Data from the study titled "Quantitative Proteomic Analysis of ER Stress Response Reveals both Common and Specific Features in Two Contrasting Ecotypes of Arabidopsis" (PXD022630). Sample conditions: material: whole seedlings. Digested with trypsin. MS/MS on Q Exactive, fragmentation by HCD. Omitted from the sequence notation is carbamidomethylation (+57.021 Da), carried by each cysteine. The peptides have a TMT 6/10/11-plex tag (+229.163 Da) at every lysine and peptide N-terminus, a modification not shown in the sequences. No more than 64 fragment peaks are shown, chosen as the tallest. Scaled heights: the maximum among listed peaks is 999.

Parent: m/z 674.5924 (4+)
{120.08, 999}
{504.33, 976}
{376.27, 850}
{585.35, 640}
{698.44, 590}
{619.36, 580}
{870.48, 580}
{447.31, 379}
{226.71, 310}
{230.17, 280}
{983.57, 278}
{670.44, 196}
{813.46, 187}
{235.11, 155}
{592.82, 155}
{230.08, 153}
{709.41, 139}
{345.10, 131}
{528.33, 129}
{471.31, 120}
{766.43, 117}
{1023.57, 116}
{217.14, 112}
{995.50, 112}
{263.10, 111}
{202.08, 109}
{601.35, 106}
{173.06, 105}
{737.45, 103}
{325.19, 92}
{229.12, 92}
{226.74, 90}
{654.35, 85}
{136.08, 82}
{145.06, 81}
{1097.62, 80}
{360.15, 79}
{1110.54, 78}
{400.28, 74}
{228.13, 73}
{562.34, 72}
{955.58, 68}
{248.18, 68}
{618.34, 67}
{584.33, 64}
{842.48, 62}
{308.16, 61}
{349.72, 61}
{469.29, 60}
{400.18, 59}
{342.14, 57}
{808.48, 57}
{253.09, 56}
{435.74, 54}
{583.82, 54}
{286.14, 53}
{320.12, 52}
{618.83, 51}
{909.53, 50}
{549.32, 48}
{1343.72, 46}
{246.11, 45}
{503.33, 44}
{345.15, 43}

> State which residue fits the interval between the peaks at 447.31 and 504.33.
Delta = 57.02; match: glycine (G) (residue mass 57.02).

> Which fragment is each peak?
y1 376.27; y2 447.31; y3 504.33; y4 619.36; y5 766.43; y8 995.50; b2 400.28; b3 471.31; b4 528.33; b5 585.35; b6 698.44; y4-H2O 601.35; a6 670.44; internal DG-CO 145.06; internal DG 173.06; internal NS 202.08; internal LN 228.13; internal ID 229.12; internal DGG 230.08; internal DF-CO 235.11; internal SSA 246.11; internal DF 263.10; internal IDG 286.14; internal GDF 320.12; internal DGGD 345.10; internal MID 360.15; Imm-F 120.08; tag ion 230.17

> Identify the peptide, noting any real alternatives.
GLAGGLNGLNSSAMIDGGDFDGAK
Estimated confidence: 0.90

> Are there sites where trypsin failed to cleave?
Zero missed sites.

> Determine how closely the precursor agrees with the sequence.
The error is -10.5 ppm relative to the theoretical m/z of 674.5995.

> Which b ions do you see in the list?
b2, b3, b4, b5 and b6.

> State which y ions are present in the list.
y1, y2, y3, y4, y5 and y8.